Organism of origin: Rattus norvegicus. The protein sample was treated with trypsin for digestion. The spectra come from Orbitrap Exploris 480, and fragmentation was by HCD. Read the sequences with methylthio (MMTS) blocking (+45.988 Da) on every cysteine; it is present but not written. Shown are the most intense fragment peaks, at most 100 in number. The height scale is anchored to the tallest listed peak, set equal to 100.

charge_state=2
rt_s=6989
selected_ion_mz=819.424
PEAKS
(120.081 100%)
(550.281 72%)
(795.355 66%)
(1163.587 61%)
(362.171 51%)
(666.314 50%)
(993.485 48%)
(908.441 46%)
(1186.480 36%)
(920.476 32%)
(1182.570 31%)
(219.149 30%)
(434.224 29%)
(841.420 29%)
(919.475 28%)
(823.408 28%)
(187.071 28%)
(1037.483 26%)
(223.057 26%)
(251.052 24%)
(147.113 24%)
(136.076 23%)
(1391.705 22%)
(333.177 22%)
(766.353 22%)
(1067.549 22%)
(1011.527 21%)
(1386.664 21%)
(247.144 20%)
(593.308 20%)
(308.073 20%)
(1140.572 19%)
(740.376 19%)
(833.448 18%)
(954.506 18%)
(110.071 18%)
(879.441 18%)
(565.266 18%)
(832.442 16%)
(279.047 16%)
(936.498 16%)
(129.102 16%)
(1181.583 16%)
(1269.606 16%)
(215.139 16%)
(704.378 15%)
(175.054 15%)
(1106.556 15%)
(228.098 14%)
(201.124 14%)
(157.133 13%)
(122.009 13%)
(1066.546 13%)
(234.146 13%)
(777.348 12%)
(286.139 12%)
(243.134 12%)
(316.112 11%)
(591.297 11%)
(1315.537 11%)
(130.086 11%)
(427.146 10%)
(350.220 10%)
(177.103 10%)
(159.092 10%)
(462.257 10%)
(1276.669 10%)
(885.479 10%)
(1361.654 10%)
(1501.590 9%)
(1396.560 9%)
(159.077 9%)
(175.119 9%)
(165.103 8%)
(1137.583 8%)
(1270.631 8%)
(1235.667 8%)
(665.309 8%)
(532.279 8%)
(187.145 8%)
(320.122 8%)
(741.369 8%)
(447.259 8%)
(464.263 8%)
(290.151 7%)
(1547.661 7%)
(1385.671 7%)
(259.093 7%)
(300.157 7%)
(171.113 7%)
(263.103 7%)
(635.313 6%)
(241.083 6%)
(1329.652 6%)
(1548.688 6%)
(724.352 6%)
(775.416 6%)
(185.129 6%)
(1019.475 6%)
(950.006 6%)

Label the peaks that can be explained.
175.12 [y1 +R]; 550.28 [y4 +PMF]; 665.31 [y5 +D]; 766.35 [y6 +T]; 879.44 [y7 +L]; 993.49 [y8 +N]; 1106.56 [y9 +I]; 1163.59 [y10 +G]; 1276.67 [y11 +I]; 1391.71 [y12 +D]; 247.14 [b2 +FV]; 362.17 [b3 +D]; 532.28 [b5 +IG]; 219.15 [a2]; 286.14 [int. DIG]; 120.08 [imm(F)]

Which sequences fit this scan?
{"FVDIGINLTDPMFR": 0.99}
Likely also present: TCGFDFSGALEDISK/2 at m/z 818.36, with 147.11 [y1]; 234.15 [y2]; 251.05 [b2]; 308.07 [b3]; 462.26 [y4]; 591.30 [y5]; 704.38 [y6]; 775.42 [y7]; 832.44 [y8]; 919.48 [y9]; 1066.55 [y10]